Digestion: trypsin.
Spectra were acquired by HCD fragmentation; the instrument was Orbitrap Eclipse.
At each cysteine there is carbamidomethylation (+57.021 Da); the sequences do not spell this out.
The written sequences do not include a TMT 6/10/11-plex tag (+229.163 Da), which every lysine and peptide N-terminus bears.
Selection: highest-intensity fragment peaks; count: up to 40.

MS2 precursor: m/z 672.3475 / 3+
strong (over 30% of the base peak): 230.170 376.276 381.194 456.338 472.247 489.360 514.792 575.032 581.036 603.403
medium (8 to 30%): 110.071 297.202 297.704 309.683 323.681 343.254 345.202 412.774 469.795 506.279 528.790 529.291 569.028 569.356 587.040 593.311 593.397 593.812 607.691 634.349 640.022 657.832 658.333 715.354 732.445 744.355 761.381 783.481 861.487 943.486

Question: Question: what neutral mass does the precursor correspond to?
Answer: With 1.00728 as the proton mass, (m/z − 1.00728) × 3 = 2014.021 Da.

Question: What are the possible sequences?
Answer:
* RMEDLS[+79.9663]IEENLK [99%]

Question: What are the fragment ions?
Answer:
mz,ion
230.170,intact tag
323.681,b3++
376.276,y1
381.194,b4++
472.247,b6-H3PO4++
489.360,y2
528.790,b7-H3PO4++
529.291,b7-H3PO4++ isotope
593.311,b8-H3PO4++
593.812,b8-H3PO4++ isotope
603.403,y3
657.832,b9-H3PO4++
658.333,b9-H3PO4++ isotope
732.445,y4
744.355,b4-NH3
761.381,b4
861.487,y5
943.486,b6-H3PO4

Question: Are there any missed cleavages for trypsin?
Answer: 1 in total, after R1.

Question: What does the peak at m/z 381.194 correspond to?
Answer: m/z 381.194 = b4++; the first 4 residues (RMED), charge 2+.

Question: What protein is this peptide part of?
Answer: Uncharacterized protein (PF3D7_1327300, A0A5K1K8E0), residues 1538 to 1549.